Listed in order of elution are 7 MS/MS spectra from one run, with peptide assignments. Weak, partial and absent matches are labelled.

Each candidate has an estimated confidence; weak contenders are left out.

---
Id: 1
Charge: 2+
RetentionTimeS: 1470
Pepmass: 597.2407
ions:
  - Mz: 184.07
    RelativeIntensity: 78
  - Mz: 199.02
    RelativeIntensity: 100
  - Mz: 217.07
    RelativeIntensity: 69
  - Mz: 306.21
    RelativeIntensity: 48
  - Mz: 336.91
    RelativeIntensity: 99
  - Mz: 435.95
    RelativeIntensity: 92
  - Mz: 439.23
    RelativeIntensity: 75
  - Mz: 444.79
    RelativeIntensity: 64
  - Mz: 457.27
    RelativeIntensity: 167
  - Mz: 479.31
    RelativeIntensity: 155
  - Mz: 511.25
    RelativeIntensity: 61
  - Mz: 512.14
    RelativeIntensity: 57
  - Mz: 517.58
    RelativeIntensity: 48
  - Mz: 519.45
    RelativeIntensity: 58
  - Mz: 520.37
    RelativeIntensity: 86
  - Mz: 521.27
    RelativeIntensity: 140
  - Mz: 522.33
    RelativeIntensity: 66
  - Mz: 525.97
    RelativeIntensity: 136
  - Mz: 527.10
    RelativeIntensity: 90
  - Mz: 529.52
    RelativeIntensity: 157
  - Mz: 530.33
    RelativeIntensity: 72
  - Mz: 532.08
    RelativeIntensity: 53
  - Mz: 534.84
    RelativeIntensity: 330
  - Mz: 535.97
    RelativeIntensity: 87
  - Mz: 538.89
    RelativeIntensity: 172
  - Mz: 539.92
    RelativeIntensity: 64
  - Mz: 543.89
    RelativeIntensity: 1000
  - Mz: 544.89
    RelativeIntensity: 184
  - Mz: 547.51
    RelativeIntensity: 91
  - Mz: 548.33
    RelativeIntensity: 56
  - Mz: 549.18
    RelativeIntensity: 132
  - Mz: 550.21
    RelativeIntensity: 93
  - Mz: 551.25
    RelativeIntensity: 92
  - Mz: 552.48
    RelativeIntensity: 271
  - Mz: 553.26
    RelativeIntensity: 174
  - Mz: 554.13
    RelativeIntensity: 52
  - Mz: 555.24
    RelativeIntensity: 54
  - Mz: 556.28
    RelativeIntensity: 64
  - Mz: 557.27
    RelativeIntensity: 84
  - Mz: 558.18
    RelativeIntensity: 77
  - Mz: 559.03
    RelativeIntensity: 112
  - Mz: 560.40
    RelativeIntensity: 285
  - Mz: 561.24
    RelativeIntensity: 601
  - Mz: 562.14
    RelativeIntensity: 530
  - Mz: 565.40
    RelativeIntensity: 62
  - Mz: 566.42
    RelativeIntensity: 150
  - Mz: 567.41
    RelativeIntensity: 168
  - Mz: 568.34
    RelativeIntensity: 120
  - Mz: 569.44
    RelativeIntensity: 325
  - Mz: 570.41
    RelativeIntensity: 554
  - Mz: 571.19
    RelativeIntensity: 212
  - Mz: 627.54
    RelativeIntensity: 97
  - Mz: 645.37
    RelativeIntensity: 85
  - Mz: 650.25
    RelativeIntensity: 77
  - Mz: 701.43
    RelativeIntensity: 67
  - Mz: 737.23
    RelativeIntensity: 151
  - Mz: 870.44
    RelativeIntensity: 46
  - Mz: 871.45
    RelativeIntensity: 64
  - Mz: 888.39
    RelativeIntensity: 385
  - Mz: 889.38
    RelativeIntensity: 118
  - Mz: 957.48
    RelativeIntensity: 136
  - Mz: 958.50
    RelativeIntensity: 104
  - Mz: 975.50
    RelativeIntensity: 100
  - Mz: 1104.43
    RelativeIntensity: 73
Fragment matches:
y3: 306.21
b4-H2O: 439.23
b4: 457.27
y4: 549.18
b6: 645.37
y5: 650.25
y6: 737.23
b7-H2O: 870.44
b7-NH3: 871.45
b7: 888.39
b7 M+1: 889.38
b8-H2O: 957.48
b8-H2O M+1: 958.50
b8: 975.50
b9: 1104.43
First choice: LNTQSTY(ph)SEA (0.99)

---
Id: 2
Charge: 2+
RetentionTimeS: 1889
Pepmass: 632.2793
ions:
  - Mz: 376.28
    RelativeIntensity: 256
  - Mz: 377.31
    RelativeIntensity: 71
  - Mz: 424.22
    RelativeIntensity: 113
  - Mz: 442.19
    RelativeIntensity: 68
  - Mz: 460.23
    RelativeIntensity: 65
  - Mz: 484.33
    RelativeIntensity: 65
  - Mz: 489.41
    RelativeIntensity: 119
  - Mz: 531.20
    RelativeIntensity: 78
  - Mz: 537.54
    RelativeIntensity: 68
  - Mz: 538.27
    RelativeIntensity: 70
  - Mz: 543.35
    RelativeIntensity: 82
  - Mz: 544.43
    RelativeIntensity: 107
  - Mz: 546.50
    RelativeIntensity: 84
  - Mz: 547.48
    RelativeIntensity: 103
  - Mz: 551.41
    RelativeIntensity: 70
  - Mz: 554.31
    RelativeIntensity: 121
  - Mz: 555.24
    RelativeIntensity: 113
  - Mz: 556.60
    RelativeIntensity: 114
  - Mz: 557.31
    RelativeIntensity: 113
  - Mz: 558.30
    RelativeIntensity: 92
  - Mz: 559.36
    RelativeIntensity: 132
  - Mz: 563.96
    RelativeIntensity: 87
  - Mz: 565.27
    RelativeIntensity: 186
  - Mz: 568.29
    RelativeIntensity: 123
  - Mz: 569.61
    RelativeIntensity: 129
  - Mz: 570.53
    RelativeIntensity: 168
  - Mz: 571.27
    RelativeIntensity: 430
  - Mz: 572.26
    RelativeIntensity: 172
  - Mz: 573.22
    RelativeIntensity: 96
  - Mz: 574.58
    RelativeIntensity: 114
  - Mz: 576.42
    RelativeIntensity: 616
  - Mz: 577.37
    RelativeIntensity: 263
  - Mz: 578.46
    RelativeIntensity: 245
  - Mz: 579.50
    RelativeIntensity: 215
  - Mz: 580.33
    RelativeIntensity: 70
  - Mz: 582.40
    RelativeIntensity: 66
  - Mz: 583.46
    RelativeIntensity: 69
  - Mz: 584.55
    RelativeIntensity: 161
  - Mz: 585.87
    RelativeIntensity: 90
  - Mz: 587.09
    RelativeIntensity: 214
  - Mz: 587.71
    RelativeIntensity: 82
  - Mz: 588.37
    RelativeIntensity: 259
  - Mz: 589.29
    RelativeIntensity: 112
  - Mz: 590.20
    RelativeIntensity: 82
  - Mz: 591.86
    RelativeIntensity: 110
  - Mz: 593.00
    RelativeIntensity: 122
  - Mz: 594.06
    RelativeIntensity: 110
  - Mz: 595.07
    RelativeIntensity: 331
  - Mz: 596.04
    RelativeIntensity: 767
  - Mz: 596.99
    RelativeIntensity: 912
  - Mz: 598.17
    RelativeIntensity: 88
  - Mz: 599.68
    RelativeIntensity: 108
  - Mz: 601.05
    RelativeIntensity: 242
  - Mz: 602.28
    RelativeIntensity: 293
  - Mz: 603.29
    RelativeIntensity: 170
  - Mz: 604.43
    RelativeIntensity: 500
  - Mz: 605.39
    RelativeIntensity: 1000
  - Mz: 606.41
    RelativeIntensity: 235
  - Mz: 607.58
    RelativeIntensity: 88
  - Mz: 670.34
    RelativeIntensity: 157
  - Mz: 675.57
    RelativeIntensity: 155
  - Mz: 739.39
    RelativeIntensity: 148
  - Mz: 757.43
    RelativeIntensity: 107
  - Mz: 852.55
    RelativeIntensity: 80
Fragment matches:
y3: 376.28
y3 M+1: 377.31
b3-H2O: 442.19
b3: 460.23
y8^2: 484.33
y4: 489.41
b4-H2O: 571.27
b4-H2O M+1: 572.26
y5: 576.42
y5 M+1: 577.37
b5-H2O: 670.34
y6: 675.57
First choice: ES(ph)YEVSLTQK (0.80) / ESY(ph)EVSLTQK (0.15)

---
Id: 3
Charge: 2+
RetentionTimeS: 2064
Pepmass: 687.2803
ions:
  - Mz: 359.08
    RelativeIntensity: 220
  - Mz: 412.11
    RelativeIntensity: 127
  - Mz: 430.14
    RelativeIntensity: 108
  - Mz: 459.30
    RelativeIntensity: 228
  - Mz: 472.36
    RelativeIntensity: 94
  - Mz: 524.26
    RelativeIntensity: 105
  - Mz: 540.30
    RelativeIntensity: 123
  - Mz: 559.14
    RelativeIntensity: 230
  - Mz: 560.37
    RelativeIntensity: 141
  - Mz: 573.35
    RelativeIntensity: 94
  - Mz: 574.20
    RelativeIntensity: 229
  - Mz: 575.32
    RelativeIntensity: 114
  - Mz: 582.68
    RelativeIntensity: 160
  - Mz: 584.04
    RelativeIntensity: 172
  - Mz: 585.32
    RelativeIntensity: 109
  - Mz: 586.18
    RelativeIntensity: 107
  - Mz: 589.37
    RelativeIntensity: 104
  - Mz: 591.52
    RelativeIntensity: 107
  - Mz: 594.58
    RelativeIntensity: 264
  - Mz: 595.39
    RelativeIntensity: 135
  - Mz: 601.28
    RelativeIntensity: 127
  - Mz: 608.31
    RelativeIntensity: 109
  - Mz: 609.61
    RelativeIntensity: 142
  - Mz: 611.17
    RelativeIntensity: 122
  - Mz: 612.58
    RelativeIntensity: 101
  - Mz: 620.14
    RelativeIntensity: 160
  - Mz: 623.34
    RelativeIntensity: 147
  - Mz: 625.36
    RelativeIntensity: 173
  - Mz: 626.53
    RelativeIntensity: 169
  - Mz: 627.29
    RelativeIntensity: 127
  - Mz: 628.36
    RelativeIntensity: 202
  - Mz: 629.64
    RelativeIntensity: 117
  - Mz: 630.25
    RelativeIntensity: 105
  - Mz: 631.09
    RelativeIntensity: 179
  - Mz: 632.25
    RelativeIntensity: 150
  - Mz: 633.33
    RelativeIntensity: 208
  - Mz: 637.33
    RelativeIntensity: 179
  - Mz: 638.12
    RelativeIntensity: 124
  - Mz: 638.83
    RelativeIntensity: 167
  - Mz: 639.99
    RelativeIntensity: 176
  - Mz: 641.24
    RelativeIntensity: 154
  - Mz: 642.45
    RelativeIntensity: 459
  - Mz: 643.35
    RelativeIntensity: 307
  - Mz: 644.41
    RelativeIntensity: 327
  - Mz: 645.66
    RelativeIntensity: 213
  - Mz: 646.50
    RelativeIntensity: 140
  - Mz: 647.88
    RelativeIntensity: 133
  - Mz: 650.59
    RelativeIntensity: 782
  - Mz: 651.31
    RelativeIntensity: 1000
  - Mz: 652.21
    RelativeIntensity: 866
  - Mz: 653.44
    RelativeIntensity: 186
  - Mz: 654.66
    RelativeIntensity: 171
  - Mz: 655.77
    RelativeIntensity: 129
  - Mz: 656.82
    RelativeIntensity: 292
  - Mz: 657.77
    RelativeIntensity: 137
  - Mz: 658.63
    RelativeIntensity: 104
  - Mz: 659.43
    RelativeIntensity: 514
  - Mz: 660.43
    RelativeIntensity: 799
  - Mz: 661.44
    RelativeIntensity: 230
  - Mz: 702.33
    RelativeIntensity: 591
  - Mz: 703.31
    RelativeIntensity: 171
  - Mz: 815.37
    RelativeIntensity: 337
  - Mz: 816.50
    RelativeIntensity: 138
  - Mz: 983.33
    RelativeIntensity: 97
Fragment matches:
b2: 359.08
b3-H2O: 412.11
b3: 430.14
y3: 459.30
b4: 559.14
y4: 574.20
y4 M+1: 575.32
y5: 702.33
y5 M+1: 703.31
y6: 815.37
y6 M+1: 816.50
First choice: DY(ph)AEIQDFHR (0.90)

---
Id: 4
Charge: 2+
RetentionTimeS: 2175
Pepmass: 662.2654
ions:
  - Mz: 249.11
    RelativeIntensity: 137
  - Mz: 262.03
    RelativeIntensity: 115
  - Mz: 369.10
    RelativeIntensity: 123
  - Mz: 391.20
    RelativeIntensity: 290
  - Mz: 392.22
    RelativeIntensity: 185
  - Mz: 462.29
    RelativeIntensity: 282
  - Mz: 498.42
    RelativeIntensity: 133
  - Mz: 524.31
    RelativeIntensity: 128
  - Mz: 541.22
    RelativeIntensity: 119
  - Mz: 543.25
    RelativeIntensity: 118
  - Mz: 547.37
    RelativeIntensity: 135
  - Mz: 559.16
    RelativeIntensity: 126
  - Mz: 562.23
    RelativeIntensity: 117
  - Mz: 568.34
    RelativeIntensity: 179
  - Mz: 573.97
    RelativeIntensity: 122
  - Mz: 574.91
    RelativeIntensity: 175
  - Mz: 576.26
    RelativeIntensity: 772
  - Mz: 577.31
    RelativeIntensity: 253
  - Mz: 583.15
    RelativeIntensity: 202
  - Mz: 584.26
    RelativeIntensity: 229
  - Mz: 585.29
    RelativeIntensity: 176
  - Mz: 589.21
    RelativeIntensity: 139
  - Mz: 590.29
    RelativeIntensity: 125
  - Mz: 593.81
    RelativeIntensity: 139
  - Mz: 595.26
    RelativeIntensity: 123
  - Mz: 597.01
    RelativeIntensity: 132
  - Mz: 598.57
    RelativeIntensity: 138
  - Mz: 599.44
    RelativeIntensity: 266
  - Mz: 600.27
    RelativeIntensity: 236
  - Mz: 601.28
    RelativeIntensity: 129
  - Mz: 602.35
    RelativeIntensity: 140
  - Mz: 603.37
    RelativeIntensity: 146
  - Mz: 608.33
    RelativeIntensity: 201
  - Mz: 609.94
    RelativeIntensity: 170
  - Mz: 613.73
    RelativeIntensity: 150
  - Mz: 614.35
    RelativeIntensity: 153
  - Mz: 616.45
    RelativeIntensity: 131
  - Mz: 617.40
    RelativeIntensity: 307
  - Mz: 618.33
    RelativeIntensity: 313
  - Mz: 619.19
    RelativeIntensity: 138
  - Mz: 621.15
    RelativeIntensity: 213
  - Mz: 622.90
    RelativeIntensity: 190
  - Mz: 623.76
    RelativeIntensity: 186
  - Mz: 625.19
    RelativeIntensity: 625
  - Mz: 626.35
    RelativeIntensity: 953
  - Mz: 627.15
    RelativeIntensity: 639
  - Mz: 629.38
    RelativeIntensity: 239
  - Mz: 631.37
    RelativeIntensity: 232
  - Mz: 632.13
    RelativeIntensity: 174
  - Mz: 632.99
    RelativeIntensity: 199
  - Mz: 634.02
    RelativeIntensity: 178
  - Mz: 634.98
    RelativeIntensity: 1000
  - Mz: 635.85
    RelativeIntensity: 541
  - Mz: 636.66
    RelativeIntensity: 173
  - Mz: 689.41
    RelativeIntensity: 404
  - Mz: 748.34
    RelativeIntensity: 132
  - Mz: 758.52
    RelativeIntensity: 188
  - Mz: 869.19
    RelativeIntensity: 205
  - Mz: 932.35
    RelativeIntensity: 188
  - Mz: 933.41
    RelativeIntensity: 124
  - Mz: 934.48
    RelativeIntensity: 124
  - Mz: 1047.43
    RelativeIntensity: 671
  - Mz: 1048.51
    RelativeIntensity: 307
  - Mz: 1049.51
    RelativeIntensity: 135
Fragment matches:
a2: 249.11
y2: 262.03
y3: 391.20
y4: 462.29
y8^2: 524.31
y5: 576.26
y5 M+1: 577.31
y6: 689.41
b5: 748.34
y7: 932.35
y8: 1047.43
y8 M+1: 1048.51
First choice: FEDY(ph)LNAESR (0.99)

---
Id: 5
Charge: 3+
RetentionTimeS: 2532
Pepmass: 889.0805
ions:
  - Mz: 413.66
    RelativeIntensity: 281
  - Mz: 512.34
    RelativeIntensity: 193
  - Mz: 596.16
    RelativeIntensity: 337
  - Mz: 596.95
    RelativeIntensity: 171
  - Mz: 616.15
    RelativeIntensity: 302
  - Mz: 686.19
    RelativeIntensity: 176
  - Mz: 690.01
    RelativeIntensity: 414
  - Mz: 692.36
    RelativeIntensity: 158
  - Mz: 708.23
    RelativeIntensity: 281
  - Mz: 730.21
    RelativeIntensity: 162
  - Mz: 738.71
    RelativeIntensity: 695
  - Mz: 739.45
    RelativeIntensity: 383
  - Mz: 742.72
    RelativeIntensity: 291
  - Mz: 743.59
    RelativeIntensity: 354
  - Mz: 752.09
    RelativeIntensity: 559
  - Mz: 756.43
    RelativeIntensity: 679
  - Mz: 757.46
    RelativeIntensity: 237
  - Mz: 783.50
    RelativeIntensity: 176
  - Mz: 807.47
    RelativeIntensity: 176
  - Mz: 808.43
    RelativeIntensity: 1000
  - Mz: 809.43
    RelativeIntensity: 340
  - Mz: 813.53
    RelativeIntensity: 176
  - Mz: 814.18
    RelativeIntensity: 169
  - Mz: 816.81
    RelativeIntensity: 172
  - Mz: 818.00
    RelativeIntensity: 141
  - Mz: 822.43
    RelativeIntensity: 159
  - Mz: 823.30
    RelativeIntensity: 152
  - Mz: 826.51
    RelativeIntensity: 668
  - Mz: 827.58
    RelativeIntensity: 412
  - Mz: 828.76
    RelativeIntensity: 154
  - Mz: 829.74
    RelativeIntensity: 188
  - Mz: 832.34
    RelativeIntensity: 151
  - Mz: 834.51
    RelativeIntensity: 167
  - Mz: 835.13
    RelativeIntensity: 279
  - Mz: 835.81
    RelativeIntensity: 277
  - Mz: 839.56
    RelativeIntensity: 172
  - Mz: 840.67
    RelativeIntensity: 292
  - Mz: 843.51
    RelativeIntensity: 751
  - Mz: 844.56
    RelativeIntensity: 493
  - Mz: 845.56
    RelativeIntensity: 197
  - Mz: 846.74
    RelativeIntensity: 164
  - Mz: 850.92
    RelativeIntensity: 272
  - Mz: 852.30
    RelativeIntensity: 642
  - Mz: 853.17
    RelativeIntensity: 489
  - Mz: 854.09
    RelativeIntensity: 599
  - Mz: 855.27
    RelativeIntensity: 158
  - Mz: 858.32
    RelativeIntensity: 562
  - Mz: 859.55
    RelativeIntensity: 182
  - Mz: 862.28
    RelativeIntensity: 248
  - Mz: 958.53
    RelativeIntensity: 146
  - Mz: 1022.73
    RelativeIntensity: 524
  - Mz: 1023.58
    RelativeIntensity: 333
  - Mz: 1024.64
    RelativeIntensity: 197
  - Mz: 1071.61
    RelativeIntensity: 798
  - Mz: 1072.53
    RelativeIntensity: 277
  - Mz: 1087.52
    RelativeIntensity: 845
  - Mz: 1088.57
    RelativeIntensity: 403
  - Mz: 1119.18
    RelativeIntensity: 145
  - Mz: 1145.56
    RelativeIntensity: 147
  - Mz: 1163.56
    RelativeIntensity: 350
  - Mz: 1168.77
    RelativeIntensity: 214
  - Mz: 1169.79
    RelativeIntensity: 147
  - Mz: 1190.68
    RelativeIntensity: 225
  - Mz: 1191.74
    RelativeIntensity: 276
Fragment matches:
b14^2: 738.71
y15^2: 752.09
b16-H2O^2: 813.53
y8: 826.51
y8 M+1: 827.58
y10: 1022.73
y10 M+1: 1023.58
b11-H2O: 1145.56
b11: 1163.56
y12: 1190.68
First choice: TPTPST(ph)PGDTQPNTPAPVPPAEDGIK (0.15) / TPT(ph)PSTPGDTQPNTPAPVPPAEDGIK (0.15) / T(ph)PTPSTPGDTQPNTPAPVPPAEDGIK (0.15) / TPTPS(ph)TPGDTQPNTPAPVPPAEDGIK (0.10)

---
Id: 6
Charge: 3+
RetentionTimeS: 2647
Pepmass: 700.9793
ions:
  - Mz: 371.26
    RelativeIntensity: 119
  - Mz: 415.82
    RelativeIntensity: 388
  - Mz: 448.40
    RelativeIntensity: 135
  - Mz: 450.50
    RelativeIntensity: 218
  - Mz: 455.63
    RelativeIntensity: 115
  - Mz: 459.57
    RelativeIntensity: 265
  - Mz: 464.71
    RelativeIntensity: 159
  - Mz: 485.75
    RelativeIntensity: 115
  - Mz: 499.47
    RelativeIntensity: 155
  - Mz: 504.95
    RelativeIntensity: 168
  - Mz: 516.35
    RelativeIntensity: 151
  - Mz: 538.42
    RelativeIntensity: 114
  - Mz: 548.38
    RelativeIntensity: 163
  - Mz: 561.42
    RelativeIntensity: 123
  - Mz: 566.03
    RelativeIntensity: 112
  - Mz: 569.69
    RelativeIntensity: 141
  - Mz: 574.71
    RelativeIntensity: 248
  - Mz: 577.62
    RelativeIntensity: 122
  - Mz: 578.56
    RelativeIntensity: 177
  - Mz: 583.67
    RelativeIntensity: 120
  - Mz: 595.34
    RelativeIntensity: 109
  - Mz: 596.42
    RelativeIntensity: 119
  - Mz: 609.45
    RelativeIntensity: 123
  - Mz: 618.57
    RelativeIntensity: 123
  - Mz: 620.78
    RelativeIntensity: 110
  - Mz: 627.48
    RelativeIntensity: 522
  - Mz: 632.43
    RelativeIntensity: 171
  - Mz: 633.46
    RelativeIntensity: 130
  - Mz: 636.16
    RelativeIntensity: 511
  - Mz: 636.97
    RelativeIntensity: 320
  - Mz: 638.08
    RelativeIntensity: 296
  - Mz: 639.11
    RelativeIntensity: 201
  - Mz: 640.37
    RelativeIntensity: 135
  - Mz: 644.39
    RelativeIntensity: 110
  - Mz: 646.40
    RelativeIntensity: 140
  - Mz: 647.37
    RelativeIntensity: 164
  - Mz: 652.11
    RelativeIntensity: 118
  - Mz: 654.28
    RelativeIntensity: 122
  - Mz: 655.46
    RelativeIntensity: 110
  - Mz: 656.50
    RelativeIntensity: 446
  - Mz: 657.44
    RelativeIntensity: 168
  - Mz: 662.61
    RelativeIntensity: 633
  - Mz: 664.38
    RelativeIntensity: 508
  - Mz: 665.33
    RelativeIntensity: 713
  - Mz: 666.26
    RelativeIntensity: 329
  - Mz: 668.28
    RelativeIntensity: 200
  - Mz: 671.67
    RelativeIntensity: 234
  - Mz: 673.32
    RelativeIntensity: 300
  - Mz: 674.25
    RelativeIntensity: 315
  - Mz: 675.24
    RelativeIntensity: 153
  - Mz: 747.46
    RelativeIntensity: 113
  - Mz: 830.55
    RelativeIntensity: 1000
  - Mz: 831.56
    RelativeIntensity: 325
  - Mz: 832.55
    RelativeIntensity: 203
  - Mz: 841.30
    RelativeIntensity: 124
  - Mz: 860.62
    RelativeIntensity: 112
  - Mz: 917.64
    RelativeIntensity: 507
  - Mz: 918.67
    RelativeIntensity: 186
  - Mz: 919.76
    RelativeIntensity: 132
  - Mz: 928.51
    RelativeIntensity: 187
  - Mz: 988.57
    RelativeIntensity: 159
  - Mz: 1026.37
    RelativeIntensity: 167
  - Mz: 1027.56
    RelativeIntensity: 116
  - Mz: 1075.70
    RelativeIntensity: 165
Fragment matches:
y4: 448.40
y9^2: 459.57
y11^2: 538.42
y5: 561.42
y6: 632.43
b11^2 or b12-H3PO4^2: 636.16
y8: 830.55
y8 M+1: 831.56
y9: 917.64
y9 M+1: 918.67
y10: 988.57
b8: 1026.37
b8 M+1: 1027.56
y11: 1075.70
First choice: S(ph)GRDY(ph)STVSASPTALSTLK (0.60) / S(ph)GRDYS(ph)TVSASPTALSTLK (0.25) / S(ph)GRDYST(ph)VSASPTALSTLK (0.05)

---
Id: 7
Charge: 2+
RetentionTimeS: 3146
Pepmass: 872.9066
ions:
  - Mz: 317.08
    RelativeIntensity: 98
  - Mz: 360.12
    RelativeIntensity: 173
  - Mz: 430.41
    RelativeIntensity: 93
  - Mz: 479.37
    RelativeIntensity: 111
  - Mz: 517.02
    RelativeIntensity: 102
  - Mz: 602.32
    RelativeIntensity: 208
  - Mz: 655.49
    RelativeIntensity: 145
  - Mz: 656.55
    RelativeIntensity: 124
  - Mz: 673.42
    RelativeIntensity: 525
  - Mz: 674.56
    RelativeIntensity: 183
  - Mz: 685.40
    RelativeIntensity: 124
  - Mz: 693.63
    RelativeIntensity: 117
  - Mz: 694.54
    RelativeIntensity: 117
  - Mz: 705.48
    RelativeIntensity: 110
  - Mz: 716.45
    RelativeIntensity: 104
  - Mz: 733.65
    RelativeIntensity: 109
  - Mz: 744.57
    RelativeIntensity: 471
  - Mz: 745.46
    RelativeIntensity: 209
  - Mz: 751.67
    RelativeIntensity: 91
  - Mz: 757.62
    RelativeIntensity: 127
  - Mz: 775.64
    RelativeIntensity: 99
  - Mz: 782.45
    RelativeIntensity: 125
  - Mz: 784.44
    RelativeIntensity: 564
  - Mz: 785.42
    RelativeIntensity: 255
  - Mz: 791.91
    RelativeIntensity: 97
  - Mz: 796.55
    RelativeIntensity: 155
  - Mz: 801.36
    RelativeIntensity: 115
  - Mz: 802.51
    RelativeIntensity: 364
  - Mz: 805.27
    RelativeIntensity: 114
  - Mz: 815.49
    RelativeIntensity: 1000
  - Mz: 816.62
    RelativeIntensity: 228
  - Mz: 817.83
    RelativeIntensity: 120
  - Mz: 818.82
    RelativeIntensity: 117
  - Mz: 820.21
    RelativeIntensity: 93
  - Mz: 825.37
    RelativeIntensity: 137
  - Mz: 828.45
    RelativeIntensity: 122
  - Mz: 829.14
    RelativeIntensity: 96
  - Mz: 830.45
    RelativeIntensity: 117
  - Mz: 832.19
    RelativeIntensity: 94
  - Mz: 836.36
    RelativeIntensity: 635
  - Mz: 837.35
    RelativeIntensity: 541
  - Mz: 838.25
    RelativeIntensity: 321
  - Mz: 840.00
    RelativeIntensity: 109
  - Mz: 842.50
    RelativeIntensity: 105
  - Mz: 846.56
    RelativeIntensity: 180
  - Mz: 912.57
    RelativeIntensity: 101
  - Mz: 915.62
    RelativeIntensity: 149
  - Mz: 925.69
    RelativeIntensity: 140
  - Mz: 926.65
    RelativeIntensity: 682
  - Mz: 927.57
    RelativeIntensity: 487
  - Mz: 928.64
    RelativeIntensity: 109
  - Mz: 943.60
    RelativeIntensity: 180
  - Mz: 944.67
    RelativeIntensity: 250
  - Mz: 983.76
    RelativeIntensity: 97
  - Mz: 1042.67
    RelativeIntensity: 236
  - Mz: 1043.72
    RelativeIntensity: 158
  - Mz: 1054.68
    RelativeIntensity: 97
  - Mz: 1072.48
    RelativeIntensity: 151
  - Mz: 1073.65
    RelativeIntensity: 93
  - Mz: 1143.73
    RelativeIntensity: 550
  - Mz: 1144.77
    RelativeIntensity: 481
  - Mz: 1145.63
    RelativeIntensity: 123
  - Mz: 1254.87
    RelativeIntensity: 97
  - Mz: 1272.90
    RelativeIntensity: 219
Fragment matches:
b3: 360.12
y4: 430.41
b5: 602.32
y5-H2O: 655.49
y5: 673.42
y5 M+1: 674.56
b6-H2O: 685.40
y12^2: 693.63
y6: 744.57
y6 M+1: 745.46
b7-H2O: 784.44
b7-H2O M+1: 785.42
b7: 802.51
y7: 815.49
y7 M+1: 816.62
b8-H2O: 912.57
y8: 943.60
y9: 1042.67
y9 M+1: 1043.72
b10-H2O: 1054.68
b10: 1072.48
b10 M+1: 1073.65
y10: 1143.73
y10 M+1: 1144.77
First choice: DEDLETVQAAY(ph)LGLK (0.99)

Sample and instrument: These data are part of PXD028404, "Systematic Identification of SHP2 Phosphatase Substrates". The sample is from Homo sapiens. Experimental condition: strain: HEK293 SHP2 knockout; material: cells; genotype: SHP2 C459S/D425A substrate-trapping mutant; treatment: EGF; extract: global, PT66 phosphotyrosine antibody and PolyMAC enrichment. Proteins were subjected to digestion with trypsin. Spectra were recorded on LTQ Orbitrap Velos using CID fragmentation. Fragment tolerance: 0.5 m/z.